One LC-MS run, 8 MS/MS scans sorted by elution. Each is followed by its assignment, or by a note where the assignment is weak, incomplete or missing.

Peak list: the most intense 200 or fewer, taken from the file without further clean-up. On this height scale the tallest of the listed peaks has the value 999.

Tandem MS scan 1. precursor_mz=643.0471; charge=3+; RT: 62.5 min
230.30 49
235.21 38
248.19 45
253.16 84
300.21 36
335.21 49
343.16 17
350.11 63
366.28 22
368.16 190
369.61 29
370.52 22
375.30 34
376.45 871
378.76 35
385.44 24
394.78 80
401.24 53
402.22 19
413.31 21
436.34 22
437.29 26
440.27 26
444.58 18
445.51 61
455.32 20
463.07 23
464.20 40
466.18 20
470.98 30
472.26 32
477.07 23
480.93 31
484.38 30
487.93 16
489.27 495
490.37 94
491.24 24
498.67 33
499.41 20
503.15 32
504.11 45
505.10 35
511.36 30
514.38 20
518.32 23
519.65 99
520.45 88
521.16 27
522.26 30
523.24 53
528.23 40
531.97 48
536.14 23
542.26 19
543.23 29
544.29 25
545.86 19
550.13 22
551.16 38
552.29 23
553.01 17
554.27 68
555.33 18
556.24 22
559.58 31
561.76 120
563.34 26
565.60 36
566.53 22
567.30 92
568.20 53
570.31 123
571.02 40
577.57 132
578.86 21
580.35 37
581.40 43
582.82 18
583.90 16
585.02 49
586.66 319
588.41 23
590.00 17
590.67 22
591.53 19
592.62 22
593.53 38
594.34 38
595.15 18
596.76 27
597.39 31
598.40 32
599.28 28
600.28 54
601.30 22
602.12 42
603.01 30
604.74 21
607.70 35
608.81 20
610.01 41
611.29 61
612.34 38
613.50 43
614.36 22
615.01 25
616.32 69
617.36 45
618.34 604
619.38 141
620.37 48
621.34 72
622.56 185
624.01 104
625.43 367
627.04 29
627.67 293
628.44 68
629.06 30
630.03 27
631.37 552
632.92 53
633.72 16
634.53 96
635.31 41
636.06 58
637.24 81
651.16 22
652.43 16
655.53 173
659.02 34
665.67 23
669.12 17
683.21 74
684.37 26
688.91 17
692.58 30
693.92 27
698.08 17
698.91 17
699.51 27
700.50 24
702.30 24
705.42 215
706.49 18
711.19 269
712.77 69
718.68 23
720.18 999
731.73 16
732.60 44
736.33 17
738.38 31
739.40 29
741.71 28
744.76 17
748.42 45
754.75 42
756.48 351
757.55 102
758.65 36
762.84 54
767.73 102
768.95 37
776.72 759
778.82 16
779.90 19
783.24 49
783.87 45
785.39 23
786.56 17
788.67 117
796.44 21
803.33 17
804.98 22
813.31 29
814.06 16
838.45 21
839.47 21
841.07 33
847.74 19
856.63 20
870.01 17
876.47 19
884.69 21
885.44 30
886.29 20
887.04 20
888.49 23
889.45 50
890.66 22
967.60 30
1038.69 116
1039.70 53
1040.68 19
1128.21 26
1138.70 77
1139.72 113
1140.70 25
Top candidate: (+229.16)-PLNTTPNATK(+42.01)EIK(+229.16)
ID confidence: 0.99
Explained peaks: y1 376.45, y2 489.27, y3 618.34, y4 788.67, y8++ 586.66, b5 756.48, b7 967.60, b8 1038.69, b9 1139.72, b9++ 570.31, b11++ 720.18, b12++ 776.72, y8-H2O++ 577.57, b11-H2O++ 711.19, b12-H2O++ 767.73, b4 or b10++ 655.53, y2 M+1 490.37, y3 M+1 619.38, b5 M+1 757.55, b8 M+1 1039.70, b9 M+1 1140.70

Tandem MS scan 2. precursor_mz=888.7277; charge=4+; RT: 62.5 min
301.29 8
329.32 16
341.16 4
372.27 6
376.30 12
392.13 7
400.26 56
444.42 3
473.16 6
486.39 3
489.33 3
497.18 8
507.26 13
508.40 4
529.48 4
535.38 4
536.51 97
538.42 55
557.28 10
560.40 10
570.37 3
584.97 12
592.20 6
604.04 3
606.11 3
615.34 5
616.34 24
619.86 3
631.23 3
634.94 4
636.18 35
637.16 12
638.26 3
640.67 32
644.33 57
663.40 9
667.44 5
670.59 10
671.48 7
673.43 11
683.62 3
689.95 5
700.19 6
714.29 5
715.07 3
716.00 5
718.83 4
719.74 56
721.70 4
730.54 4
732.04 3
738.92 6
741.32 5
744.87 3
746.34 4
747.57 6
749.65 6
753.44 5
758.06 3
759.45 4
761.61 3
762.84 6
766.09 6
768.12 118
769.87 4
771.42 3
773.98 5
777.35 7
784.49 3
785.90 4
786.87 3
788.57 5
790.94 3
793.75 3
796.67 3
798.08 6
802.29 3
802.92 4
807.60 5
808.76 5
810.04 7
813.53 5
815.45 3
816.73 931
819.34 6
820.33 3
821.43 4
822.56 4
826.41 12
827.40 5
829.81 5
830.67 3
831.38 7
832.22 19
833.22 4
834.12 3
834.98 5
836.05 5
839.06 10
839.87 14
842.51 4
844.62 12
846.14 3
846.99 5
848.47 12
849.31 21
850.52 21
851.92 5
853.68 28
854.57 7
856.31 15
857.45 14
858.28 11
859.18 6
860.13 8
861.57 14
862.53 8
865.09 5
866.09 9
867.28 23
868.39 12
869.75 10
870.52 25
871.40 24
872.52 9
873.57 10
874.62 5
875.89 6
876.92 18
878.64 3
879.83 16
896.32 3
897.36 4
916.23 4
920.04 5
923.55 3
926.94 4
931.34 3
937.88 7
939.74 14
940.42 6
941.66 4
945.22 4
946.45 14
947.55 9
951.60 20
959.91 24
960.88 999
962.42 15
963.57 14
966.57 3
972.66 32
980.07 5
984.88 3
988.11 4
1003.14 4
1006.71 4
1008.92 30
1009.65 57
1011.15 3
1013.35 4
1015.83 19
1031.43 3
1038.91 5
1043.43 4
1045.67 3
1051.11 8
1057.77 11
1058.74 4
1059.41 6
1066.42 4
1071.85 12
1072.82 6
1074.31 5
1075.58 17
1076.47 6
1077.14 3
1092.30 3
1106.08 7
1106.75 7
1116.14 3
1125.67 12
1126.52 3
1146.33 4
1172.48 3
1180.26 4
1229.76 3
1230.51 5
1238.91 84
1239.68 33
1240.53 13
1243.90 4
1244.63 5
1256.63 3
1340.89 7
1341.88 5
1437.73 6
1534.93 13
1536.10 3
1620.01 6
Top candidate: (+229.16)-GADK(+42.01)AK(+229.16)PPPGGGEQEPPPPPAPQDVEMK(+229.16) via the M+1 peak
ID confidence: 0.99
Explained peaks: y3 636.18, y5 850.52, y7++ 538.42, y11++ 719.74, y13++ 816.73, b6++ 536.51, b15++ 960.88, b16++ 1008.92, b21++ 1238.91, b25+++ 972.66, b15-H2O++ 951.60, y3 M+1 637.16

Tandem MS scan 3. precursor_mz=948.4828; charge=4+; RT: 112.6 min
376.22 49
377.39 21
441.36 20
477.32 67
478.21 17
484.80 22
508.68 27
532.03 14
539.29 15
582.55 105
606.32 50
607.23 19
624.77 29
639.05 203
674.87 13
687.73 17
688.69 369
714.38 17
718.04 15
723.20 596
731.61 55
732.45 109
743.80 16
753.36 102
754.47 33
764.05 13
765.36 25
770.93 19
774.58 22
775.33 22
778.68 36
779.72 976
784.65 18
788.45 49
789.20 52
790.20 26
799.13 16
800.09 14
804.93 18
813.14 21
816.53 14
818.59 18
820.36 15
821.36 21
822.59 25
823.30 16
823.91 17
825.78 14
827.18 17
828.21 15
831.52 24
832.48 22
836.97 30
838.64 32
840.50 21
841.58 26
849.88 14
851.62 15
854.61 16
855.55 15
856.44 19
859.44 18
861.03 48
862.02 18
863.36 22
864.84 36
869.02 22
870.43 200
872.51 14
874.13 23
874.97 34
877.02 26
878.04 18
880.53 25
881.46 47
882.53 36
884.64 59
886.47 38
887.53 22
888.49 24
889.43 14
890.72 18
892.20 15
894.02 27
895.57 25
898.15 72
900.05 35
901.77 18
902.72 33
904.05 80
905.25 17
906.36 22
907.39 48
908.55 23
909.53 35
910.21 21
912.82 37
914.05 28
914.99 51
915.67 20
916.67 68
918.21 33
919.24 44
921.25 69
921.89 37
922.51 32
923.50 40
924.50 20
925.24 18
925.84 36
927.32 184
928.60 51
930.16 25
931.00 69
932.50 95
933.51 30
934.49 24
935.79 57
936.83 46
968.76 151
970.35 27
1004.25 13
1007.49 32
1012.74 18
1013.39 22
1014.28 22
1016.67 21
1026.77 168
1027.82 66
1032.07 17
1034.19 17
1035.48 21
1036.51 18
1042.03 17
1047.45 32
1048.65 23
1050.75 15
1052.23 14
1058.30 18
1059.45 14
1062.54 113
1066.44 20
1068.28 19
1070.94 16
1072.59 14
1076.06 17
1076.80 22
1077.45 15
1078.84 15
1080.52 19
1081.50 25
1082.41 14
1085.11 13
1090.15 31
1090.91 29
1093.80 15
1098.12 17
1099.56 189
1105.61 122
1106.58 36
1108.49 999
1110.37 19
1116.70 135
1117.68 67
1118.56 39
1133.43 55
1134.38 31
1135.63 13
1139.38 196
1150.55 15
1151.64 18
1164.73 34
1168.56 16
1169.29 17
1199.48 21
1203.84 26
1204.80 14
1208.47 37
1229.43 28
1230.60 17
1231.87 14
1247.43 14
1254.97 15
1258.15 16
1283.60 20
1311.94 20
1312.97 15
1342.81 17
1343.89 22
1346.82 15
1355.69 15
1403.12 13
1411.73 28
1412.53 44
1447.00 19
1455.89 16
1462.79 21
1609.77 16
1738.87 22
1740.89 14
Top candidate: (+229.16)-GHDHVLQFLVSIPSYEPQETDSLSQM(+15.99)ETK(+229.16) via the M+1 peak
ID confidence: 0.90
Explained peaks: y1 376.22, y2 477.32, y3 606.32, y4 753.36, y5 881.46, y6 968.76, y7 1081.50, y9 1283.60, y13 1738.87, y17++ 1108.49, b5 775.33, b6 888.49, b8++ 582.55, b9++ 639.05, b10++ 688.69, b11 1462.79, b16++ 1026.77, b18++ 1139.38, b22+++ 904.05, b26+++ 1062.54, b27+++ 1105.61, b6-H2O 870.43, b11-H2O++ 723.20, b12-H2O++ 779.72, y2 M+1 478.21, y3 M+1 607.23, y4 M+1 754.47, b6 M+1 889.43, y7 M+1 1082.41

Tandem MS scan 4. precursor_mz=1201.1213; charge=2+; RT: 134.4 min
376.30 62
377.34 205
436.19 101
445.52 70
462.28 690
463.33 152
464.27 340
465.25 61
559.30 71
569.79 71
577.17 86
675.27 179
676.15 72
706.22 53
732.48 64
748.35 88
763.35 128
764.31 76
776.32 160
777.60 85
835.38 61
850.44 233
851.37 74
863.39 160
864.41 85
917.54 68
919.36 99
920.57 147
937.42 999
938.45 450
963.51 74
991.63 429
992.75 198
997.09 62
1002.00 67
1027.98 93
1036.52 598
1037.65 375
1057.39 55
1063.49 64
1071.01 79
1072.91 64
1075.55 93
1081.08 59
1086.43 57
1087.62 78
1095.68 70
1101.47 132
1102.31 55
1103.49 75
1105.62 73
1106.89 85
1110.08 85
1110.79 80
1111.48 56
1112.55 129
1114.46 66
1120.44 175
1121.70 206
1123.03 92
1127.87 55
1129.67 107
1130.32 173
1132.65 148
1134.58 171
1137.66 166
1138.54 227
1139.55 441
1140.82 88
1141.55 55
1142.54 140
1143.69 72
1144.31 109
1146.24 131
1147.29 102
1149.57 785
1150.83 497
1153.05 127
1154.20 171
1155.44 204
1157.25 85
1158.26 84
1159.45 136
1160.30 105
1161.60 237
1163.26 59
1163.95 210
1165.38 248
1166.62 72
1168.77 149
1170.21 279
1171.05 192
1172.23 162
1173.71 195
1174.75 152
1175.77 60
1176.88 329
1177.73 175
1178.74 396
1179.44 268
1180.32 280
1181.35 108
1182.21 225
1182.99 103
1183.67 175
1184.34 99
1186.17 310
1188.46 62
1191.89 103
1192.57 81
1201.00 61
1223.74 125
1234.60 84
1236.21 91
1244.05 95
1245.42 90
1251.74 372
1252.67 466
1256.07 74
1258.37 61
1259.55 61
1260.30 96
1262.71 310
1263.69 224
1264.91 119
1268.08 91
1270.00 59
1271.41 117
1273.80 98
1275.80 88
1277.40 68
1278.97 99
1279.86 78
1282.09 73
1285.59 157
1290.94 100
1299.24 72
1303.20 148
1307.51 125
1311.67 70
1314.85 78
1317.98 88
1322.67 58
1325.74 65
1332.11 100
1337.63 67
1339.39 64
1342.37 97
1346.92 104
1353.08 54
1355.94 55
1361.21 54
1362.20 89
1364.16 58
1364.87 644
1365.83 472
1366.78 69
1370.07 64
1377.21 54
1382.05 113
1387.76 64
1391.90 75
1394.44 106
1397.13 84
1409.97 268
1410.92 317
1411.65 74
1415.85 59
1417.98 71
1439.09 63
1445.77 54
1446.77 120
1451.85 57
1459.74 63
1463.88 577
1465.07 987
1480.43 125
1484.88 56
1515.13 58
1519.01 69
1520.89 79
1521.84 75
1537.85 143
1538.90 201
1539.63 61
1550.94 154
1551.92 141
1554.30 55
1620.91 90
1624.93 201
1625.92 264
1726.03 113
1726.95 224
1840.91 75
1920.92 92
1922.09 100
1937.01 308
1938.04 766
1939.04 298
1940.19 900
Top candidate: (+229.16)-FSPNTSQFLLVSSWDTSVR via the M+1 peak
ID confidence: 0.90
Explained peaks: y4 462.28, y6 763.35, y7 850.44, y8 937.42, y9 1036.52, y10 1149.57, y11 1262.71, y13 1537.85, y14 1624.93, y15 1726.03, y17 1937.01, b1 377.34, b2 464.27, b4 675.27, b5 776.32, b6 863.39, b7 991.63, b8 1138.54, b9 1251.74, b10 1364.87, b11 1463.88, b12 1550.94, y5-H2O 559.30, y13-NH3 1520.89, b11-H2O 1445.77, b11-NH3 1446.77, b13-NH3 1620.91, b15-H2O 1920.92, a5 748.35, a7 963.51, a9 1223.74, p-H2O++ 1191.89, y4 M+1 463.33, b2 M+1 465.25, b4 M+1 676.15, y6 M+1 764.31, y7 M+1 851.37, b6 M+1 864.41, y8 M+1 938.45, b7 M+1 992.75, y9 M+1 1037.65, y11 M+1 1263.69, b10 M+1 1365.83, y13-NH3 M+1 1521.84, b12 M+1 1551.92, b15-H2O M+1 1922.09

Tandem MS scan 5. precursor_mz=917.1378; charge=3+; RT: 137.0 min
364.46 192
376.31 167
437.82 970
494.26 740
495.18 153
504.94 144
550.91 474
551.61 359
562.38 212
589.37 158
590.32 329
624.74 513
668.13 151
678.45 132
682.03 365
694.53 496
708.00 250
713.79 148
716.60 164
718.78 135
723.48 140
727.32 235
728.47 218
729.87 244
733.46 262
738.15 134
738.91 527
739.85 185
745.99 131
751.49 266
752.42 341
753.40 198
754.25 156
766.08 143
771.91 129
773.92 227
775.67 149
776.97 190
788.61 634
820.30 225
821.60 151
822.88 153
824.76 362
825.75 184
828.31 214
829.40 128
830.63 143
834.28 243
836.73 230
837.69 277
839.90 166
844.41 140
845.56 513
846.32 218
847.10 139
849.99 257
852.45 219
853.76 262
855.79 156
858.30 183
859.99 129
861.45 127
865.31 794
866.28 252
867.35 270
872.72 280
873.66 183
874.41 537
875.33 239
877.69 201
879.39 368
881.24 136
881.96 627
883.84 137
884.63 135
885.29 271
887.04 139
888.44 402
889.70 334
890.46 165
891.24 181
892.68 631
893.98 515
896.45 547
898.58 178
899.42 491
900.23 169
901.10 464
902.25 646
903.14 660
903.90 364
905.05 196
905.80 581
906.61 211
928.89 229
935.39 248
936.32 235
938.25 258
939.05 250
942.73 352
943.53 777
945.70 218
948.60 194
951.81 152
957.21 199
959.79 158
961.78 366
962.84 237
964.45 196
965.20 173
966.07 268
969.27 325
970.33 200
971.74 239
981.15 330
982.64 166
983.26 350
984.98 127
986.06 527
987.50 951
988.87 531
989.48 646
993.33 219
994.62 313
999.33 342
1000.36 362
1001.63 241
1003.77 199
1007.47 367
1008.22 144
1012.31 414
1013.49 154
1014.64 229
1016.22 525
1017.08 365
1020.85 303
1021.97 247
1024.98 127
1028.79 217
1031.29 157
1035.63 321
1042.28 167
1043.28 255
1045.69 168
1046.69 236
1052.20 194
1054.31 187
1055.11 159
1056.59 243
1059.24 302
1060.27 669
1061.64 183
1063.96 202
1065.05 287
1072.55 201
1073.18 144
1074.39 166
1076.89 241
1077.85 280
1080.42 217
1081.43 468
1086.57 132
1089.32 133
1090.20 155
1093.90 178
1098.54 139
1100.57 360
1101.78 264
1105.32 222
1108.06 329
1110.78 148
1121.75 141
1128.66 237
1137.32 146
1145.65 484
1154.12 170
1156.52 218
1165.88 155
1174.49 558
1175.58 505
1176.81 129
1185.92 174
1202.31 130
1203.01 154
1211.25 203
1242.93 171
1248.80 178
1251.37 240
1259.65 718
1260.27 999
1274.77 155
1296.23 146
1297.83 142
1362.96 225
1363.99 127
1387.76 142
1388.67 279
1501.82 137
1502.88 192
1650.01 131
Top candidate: (+229.16)-VNFHFILFN(+0.98)NVDGHLYELDGR
ID confidence: 0.75
Could also be: (+229.16)-VNFHFILFNN(+0.98)VDGHLYELDGR 0.15
Explained peaks (top candidate): y5 589.37, y6 752.42, y7 865.31, y9 1059.24, y10 1174.49, y12++ 694.53, y15++ 881.96, y17++ 1012.31, y19++ 1154.12, y20++ 1211.25, b3 590.32, b4 727.32, b5++ 437.82, b6 987.50, b6++ 494.26, b7 1100.57, b9++ 682.03, b10++ 738.91, b11++ 788.61, b15++ 999.33, b16++ 1081.43, b17++ 1145.65, b19++ 1259.65, b7++ or y14+++ 550.91, b5 or b13++ 874.41, b18++ or y20-H2O++ 1202.31, y6 M+1 753.40, y7 M+1 866.28, y10 M+1 1175.58

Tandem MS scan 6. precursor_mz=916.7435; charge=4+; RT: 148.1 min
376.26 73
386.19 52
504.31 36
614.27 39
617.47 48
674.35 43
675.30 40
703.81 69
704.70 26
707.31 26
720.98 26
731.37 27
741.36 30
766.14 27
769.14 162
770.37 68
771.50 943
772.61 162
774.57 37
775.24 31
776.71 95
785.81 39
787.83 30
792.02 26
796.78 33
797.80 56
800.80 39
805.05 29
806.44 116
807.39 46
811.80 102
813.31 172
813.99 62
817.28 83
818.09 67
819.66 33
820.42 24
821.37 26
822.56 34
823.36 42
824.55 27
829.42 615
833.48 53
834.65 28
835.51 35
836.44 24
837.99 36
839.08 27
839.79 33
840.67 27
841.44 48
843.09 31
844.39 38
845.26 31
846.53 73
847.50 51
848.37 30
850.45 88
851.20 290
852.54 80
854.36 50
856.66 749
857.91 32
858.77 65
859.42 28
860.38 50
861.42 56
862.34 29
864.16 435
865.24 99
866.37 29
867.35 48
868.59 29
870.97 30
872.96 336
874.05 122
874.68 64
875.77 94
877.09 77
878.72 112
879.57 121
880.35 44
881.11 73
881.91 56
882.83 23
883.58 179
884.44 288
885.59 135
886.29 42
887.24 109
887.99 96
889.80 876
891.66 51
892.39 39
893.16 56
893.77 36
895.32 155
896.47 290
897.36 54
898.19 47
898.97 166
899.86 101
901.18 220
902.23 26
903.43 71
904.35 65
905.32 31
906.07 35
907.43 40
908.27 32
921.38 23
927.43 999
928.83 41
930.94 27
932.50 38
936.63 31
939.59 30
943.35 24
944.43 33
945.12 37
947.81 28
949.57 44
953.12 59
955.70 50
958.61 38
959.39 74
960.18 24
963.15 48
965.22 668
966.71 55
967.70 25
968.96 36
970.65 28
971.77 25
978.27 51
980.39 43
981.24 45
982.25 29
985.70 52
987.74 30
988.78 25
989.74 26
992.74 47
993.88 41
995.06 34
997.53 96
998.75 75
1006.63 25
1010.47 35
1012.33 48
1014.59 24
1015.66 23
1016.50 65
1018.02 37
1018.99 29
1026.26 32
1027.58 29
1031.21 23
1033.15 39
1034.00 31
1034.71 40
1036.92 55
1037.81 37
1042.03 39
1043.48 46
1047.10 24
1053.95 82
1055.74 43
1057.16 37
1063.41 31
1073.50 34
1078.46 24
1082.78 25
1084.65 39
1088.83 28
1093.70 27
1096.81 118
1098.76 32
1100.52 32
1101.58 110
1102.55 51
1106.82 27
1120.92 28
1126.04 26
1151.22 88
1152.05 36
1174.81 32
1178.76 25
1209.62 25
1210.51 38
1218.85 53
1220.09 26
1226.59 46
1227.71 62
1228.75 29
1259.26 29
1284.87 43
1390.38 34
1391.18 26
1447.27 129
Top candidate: (+229.16)-SQSSNDTFPTAMHIAAAIEVHEVLLPGLQK(+229.16) via the M+1 peak
ID confidence: 0.65
Explained peaks: y3 617.47, y5 771.50, y6 884.44, y8 1096.81, b7 949.57, b13++ 817.28, b19++ 1101.58, b20++ 1151.22, b23+++ 889.80, b24+++ 927.43, b25+++ 965.22, b28+++ 1053.95, b22+++ or y22+++ 856.66, y7 or b26+++ 997.53, y5 M+1 772.61, y6 M+1 885.59

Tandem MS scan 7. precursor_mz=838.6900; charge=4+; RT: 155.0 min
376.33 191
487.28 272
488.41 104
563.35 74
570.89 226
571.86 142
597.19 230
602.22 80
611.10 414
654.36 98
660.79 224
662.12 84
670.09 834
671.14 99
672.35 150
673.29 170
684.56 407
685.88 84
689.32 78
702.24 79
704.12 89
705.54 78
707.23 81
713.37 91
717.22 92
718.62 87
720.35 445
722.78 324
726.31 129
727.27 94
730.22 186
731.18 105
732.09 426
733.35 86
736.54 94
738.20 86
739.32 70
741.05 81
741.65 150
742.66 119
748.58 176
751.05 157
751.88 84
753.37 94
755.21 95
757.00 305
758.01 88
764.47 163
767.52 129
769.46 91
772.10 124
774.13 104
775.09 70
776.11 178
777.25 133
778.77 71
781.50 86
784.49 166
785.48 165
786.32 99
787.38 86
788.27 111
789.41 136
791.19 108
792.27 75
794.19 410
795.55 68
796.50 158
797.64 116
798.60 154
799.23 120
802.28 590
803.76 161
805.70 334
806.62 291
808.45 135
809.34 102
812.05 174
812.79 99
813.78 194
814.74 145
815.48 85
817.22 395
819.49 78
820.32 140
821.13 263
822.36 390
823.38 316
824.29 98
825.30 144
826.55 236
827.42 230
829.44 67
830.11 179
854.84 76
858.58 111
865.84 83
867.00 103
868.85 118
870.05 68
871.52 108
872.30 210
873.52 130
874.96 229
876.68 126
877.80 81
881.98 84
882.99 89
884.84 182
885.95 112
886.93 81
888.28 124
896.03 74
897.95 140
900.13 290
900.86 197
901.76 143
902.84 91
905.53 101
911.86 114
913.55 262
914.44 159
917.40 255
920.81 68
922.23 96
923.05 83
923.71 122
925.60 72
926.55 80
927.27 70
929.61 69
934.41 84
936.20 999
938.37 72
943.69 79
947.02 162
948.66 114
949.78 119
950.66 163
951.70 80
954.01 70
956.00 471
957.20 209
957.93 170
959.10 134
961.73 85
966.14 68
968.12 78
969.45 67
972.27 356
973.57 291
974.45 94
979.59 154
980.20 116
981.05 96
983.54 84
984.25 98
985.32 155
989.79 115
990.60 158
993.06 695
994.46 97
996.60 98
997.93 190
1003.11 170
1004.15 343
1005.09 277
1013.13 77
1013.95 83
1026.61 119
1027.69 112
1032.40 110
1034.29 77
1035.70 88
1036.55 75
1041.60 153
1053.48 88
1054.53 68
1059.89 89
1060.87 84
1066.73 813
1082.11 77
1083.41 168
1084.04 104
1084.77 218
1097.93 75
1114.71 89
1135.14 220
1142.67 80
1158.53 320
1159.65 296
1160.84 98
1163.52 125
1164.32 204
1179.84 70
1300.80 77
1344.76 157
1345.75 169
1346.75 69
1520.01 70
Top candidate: (+229.16)-EVLTLQLGHFAGFVGAHWWNQQDAALGR via the M+1 peak
ID confidence: 0.30
Could also be: (+229.16)-EVLTLQLGHFAGFVGAHWWNQ(+0.98)QDAALGR 0.25; (+229.16)-EVLTLQLGHFAGFVGAHWWN(+0.98)QQDAALGR 0.15
Explained peaks (top candidate): y5 487.28, y6 602.22, y8 858.58, y9 972.27, y10 1158.53, y11 1344.76, y14++ 805.70, y15++ 854.84, y20+++ 757.00, b4 672.35, b6 913.55, b7 1026.61, b9++ 611.10, b10++ 684.56, b11++ 720.35, b13++ 822.36, b14++ 871.52, b15++ 900.13, b17++ 1004.15, b17+++ 670.09, b18+++ 732.09, b19+++ 794.19, b16-H2O++ 926.55, y5 M+1 488.41, b6 M+1 914.44, y10 M+1 1159.65

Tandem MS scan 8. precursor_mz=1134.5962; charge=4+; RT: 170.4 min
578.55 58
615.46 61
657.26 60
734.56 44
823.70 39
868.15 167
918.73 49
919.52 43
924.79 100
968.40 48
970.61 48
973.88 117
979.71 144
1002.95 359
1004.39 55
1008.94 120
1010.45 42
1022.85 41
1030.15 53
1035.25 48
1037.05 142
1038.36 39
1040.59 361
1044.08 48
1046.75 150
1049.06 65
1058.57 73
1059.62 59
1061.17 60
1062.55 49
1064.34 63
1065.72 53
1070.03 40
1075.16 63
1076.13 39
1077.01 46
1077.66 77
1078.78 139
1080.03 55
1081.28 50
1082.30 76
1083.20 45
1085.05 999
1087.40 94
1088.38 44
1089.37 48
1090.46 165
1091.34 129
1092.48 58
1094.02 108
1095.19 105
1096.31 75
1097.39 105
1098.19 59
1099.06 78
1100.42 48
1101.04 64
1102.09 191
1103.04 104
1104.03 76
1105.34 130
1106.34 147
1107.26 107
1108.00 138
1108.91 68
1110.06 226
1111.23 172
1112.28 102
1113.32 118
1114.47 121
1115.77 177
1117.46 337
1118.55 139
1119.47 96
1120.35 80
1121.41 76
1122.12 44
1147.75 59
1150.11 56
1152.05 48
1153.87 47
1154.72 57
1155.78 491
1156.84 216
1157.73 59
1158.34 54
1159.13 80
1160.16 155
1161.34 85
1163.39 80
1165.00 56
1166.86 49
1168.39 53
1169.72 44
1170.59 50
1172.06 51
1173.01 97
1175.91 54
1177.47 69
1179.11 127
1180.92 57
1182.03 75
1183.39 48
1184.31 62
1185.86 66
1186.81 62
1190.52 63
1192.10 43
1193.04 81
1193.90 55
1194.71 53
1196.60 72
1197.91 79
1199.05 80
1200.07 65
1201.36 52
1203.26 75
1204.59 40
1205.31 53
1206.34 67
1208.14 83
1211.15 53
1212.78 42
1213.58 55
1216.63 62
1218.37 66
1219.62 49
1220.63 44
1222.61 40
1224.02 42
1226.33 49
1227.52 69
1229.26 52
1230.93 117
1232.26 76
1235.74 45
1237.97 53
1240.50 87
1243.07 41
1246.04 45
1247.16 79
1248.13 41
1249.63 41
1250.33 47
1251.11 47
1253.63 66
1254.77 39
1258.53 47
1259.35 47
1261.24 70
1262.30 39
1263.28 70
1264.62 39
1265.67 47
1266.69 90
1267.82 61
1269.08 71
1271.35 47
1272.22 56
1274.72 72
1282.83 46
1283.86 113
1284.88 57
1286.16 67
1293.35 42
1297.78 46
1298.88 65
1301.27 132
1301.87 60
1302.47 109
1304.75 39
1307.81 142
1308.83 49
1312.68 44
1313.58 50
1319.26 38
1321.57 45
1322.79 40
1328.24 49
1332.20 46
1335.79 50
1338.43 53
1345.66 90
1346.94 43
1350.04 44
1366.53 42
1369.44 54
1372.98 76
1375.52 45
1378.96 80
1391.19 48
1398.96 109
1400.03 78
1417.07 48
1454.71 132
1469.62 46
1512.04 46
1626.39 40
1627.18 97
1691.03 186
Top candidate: (+229.16)-VLLALFC(+57.02)HEPC(+57.02)RPLHQLATDSTFSLDQ(+0.98)PGGTLDLTLIR
ID confidence: 0.50
Could also be: (+229.16)-VLLALFC(+57.02)HEPC(+57.02)RPLHQLATDSTFSLDQPGGTLDLTLIR via the M+1 peak 0.15; (+229.16)-VLLALFC(+57.02)HEPC(+57.02)RPLHQ(+0.98)LATDSTFSLDQPGGTLDLTLIR 0.10
Explained peaks (top candidate): y5 615.46, y10 1058.57, y11 1155.78, b7 1046.75, b9 1312.68, b23+++ 979.71, b26+++ 1085.05, b27++ 1691.03, b29+++ 1179.11, b33+++ 1307.81, b34+++ 1345.66, b37+++ 1454.71, b15++ or y28-H2O+++ 1037.05, y10-H2O or b25-H2O+++ 1040.59, y12-H2O or y33+++ 1266.69, y10 M+1 1059.62, y11 M+1 1156.84

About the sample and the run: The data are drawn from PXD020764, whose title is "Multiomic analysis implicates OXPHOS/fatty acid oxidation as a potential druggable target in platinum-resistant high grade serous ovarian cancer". Species of origin: Homo sapiens. Paired high grade serous ovarian cancer cell lines taken from three patients before and after acquiring platinum resistance were treated with carboplatin (8 and 24 hours) or vehicle, in biological triplicate, and profiled by multiomics to find pathways linked to resistance. These runs are the acetylome of the cell lines, multiplexed as six TMT-10plex groups, each with a pooled bridge channel. Sample details: material: cells; health: high grade serous ovarian cancer; extract: acetyl-lysine peptide enrichment (acetylome); multiplexed conditions: cell line pairs (platinum-sensitive and resistant), carboplatin 8 h, 24 h or vehicle, plus bridge channel. Proteins were proteolysed with trypsin. Spectra were recorded on Orbitrap Fusion using CID fragmentation. Fragment tolerance: 0.5 m/z.